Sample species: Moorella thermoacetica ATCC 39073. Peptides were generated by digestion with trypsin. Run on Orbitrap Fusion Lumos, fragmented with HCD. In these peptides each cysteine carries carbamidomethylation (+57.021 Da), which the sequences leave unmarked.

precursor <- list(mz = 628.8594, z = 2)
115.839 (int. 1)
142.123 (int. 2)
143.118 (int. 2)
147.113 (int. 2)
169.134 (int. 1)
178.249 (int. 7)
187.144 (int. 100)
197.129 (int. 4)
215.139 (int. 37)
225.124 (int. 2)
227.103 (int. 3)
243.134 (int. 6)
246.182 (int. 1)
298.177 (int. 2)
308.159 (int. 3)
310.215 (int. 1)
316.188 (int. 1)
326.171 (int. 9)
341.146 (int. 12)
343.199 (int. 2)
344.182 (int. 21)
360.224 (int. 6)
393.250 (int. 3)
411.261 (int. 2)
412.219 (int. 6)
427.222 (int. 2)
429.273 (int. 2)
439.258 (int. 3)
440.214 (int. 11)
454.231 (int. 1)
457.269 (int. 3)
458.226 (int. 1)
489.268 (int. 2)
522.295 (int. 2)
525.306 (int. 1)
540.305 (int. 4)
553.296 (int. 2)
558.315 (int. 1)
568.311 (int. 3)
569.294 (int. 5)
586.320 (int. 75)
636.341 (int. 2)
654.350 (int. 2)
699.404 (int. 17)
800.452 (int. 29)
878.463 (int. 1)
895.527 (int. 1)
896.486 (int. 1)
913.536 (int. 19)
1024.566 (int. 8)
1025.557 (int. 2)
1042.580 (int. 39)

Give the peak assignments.
| m/z | ion |
|---|---|
| 147.113 | y1 |
| 187.144 | a2 |
| 197.129 | b2-H2O |
| 215.139 | b2 |
| 225.124 | internal IE-H2O |
| 227.103 | internal PE |
| 243.134 | internal IE |
| 246.182 | y2 |
| 316.188 | a3 |
| 326.171 | b3-H2O |
| 341.146 | internal PEN |
| 343.199 | y3-NH3 |
| 344.182 | b3 |
| 360.224 | y3 |
| 429.273 | a4 |
| 439.258 | b4-H2O |
| 440.214 | internal PENV |
| 454.231 | internal LPEN |
| 457.269 | b4 |
| 489.268 | y4 |
| 540.305 | b5-H2O |
| 558.315 | b5 |
| 568.311 | y5-H2O |
| 569.294 | y5-NH3 |
| 586.320 | y5 |
| 699.404 | y6 |
| 800.452 | y7 |
| 895.527 | y8-H2O |
| 913.536 | y8 |
| 1024.566 | y9-H2O |
| 1025.557 | y9-NH3 |
| 1042.580 | y9 |

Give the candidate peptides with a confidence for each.
* TIELTLPENVK, near certain

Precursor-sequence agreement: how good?
By calculation the m/z is 628.8585, which means an error of +1.5 ppm.

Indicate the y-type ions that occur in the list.
y1, y2, y3, y4, y5, y6, y7, y8 and y9.

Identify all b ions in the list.
b2, b3, b4 and b5.